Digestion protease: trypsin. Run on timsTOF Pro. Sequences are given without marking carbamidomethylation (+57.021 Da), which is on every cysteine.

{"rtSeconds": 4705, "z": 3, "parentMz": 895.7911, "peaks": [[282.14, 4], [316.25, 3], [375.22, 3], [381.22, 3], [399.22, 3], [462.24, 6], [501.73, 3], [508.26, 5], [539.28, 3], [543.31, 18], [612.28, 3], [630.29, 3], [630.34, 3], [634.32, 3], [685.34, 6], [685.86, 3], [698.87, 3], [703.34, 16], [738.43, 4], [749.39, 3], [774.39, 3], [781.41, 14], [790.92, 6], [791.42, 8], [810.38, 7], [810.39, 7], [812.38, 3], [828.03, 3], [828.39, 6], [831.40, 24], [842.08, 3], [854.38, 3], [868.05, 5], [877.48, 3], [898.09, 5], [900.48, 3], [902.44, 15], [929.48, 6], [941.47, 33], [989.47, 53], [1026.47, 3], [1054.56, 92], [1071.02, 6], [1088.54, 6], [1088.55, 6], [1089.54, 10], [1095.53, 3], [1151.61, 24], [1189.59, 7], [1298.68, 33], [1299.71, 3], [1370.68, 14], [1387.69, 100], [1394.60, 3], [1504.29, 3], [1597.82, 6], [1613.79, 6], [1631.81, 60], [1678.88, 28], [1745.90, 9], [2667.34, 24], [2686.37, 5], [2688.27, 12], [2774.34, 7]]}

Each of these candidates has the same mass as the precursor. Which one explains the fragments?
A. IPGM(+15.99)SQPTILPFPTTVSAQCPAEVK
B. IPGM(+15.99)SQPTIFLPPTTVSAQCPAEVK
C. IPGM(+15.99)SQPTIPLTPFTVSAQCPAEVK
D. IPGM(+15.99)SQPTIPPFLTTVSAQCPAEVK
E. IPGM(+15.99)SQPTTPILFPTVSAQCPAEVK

A, i.e. IPGM(+15.99)SQPTILPFPTTVSAQCPAEVK.

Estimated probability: 0.99
Matched peaks:
y3: 375.22
int PTTV: 399.22
y5: 543.31
b6-H2O: 612.28
b6: 630.29
y6: 703.34
b8-H2O: 810.38
b8: 828.39
y7: 831.40
y8: 902.44
y17++: 929.48
b9: 941.47
y9: 989.47
b10: 1054.56
y10: 1088.54
b11: 1151.61
y11: 1189.59
b12: 1298.68
y13-NH3: 1370.68
y13: 1387.69
b15: 1597.82
y15-H2O: 1613.79
y15: 1631.81
b16-H2O: 1678.88